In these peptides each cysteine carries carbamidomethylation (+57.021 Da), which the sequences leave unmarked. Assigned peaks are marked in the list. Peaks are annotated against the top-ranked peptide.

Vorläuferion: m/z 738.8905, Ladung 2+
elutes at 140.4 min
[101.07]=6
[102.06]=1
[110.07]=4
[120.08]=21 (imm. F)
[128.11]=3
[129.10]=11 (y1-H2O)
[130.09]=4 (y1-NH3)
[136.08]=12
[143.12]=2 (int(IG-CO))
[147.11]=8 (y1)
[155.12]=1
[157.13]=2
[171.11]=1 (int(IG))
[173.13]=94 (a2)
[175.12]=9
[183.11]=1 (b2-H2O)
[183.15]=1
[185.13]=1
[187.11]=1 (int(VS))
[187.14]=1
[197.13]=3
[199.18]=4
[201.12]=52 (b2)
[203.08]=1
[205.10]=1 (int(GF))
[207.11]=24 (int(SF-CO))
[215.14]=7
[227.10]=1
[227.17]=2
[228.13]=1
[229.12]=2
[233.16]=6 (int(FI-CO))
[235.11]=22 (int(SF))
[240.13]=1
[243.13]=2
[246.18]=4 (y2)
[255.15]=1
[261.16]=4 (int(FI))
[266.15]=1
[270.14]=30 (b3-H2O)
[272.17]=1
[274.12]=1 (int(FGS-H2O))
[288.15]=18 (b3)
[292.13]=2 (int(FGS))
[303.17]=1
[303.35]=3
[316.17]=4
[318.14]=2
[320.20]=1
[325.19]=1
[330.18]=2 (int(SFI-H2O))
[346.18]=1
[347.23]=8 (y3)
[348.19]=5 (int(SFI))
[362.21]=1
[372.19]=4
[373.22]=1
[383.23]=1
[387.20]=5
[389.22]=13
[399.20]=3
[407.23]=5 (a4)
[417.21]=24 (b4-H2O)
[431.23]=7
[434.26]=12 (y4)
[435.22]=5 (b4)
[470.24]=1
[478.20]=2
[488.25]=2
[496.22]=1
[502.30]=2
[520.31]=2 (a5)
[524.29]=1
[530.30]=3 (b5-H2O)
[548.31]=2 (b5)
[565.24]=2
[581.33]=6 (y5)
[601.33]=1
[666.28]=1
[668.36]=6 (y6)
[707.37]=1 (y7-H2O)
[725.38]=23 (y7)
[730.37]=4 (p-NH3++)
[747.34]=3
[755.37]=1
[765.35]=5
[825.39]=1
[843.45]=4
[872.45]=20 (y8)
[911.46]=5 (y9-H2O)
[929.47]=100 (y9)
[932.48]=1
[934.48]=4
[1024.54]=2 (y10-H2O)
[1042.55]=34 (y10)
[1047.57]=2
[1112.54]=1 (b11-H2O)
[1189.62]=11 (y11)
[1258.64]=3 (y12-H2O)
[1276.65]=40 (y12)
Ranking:
1) TVSFIGFGSFSTVK: 99%
Formula: C70H105N15O20 | Precursor mass error: +0.3 ppm | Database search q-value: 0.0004 | Order not fixed by the main ion series: T1-V2

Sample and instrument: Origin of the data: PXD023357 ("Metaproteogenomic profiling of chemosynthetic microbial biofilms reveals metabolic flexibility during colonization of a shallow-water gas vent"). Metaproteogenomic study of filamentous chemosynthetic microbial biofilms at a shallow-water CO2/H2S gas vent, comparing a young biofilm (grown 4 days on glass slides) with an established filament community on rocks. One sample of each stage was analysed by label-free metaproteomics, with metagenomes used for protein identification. Recorded for this sample: organism: microbial mat metagenome (Epsilon- and Gammaproteobacteria); material: filamentous microbial biofilm; setting: shallow-water marine gas vent, about 3 m depth; extract: total protein, Laemmli buffer and urea, in-gel trypsin digest; method: label-free nanoLC-MS/MS, C18, Q Exactive HF, data-dependent acquisition. The enzyme used for digestion was trypsin.